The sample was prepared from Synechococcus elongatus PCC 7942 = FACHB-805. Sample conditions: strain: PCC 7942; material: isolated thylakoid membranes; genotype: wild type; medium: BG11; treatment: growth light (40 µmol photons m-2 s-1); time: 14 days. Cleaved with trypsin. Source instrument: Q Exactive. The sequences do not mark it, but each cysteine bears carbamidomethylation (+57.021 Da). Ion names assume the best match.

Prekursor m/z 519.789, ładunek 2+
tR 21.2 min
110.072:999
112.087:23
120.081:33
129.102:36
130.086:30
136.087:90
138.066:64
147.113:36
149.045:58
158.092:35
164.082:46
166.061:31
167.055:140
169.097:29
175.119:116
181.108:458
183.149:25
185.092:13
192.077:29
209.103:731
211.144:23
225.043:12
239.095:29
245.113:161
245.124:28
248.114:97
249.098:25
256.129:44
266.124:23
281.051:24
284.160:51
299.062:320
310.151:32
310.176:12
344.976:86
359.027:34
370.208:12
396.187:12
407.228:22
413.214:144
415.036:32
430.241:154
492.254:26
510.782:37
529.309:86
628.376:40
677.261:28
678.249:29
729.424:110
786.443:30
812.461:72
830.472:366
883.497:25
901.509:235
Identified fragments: 110.072: immonium H | 112.087: immonium R-NH3 | 158.092: y_1-NH3+ | 169.097: internal-PA | 175.119: y_1+ | 181.108: a_2+ | 209.103: b_2+ | 245.124: y_2-NH3+ | 256.129: internal-PAS | 310.151: b_3+ | 407.228: y_8-NH3++ | 413.214: y_4-NH3+ | 430.241: y_4+ | 492.254: b_5-H2O+ | 510.782: parent-H2O++ | 529.309: y_5+ | 628.376: y_6+ | 729.424: y_7+ | 812.461: y_8-H2O+ | 830.472: y_8+ | 883.497: y_9-H2O+ | 901.509: y_9+
Peptide call: HATTVVPASR (0.99)
Theoretical neutral mass: 1037.5618 Da
Share of listed intensity explained: 70%
Cleavages seen: 7 of 9
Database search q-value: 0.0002
Organism: Synechococcus elongatus
Neutral mass: 1037.563 Da
Order taken from the database: P7-S9